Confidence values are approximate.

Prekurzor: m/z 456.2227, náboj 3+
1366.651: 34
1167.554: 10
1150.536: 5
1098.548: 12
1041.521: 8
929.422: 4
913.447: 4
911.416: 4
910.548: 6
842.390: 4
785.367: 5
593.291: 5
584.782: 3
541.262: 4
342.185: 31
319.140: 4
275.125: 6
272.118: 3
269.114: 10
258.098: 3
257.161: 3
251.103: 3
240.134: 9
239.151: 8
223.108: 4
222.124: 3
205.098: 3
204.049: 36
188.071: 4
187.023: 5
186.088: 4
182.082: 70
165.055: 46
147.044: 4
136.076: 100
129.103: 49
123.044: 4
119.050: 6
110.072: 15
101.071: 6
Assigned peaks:
- y1, 182.082
- y2, 269.114
- b2, 257.161
- b9, 1041.521
- b10, 1098.548
- b11++, 593.291
- y2-H2O, 251.103
- b2-H2O, 239.151
- b2-NH3, 240.134
- b10-NH3++, 541.262
- b11-H2O, 1167.554
- b11-NH3++, 584.782
- p, 1366.651
- int GQ, 186.088
- imm Q, 101.071
- imm H, 110.072
- imm Y, 136.076
Candidate: KQKGYNHGQGSY
Estimated probability: 90%
PTMs: none
Elemental formula: C59H87N19O19
Mass error: +2.7 ppm
Bond coverage: 4 of 11
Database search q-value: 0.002

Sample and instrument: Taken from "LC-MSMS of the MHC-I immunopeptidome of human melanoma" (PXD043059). Taxon: Homo sapiens. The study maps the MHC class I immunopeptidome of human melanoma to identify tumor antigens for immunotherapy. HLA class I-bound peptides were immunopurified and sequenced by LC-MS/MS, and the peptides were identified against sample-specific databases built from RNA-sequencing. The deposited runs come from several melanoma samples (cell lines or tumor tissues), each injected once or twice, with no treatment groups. Sample conditions: extract: MHC class I immunoprecipitated peptides. Sample preparation did not include digestion with a protease. Data acquired on orbitrap.